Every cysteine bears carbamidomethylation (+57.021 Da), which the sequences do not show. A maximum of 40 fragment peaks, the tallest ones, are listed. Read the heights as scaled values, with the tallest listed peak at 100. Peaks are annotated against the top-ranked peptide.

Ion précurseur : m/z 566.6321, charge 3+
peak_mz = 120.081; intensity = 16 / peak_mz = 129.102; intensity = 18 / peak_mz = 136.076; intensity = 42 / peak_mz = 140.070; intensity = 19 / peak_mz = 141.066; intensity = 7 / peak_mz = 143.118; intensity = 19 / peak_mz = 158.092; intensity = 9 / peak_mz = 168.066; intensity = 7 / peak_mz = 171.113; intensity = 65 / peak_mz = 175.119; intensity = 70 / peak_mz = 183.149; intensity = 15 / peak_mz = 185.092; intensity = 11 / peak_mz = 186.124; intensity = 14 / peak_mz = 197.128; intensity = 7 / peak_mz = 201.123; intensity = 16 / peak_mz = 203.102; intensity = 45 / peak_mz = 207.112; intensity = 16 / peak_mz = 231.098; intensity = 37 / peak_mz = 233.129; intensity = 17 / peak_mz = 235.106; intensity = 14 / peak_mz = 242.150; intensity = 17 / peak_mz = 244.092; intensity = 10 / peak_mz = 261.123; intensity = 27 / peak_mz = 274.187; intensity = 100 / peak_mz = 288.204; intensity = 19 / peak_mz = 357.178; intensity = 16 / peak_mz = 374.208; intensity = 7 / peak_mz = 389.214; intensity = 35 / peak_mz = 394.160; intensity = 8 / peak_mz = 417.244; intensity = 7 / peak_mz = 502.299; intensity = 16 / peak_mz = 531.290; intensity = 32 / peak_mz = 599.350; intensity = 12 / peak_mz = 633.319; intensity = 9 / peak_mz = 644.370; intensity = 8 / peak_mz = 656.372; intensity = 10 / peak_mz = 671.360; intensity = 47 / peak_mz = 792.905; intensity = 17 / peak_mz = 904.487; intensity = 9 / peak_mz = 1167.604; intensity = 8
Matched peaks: y1 = 175.119, y3 = 417.244, y5 = 633.319, y12^2+ = 671.360, y15^2+ = 792.905, b2 = 171.113, b3 = 242.150, b4 = 357.178, y1-NH3 = 158.092, a2 = 143.118, internal-GAD = 244.092
Peptide call: LGADPLGDRVASELER
Probability correct: 90%
Alternatives: none in contention
PTMs: none | Chemical formula: C71H120N22O26 | Calculated monoisotopic mass: 1696.8744 Da | Precursor error: +0.0 ppm | Matched intensity: 33% | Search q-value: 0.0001 | Order taken from the database: P5-A11, S12-E13, L14-E15

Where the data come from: Sample: Microbacterium sp. Experimental condition: strain: HG3. The proteins had been digested by trypsin. The peptides were measured on Q Exactive HF.